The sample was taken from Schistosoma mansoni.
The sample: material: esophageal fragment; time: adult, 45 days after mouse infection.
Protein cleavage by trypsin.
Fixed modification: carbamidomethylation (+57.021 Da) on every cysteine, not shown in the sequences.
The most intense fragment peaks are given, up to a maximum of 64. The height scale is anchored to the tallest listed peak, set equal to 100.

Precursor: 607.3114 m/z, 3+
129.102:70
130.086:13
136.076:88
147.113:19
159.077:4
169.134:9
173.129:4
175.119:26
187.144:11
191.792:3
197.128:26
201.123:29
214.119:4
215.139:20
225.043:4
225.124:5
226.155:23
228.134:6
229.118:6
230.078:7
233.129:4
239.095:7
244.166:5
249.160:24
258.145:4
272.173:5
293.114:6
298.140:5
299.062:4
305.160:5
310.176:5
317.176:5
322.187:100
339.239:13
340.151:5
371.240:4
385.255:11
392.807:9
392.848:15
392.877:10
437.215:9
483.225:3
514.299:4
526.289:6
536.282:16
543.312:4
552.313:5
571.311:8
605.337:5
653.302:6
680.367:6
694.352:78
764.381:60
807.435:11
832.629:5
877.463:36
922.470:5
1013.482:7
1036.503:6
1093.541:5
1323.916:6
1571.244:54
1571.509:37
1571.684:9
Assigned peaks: y1 at 175.119, y2 at 322.187, y3 at 437.215, y4 at 536.282, y6 at 694.352, y7 at 807.435, y8 at 922.470, y9 at 1036.503, b2 at 215.139, b5 at 571.311, b9 at 1013.482, y2-NH3 at 305.160, b2-H2O at 197.128, a2 at 187.144, a5 at 543.312, internal SAV at 258.145
Sequence: LTENINVNDLSAVDFR, 99%
Modified residues: none | Cleavages seen: 10 of 15 | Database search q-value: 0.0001 | Precursor neutral mass: 1818.912 Da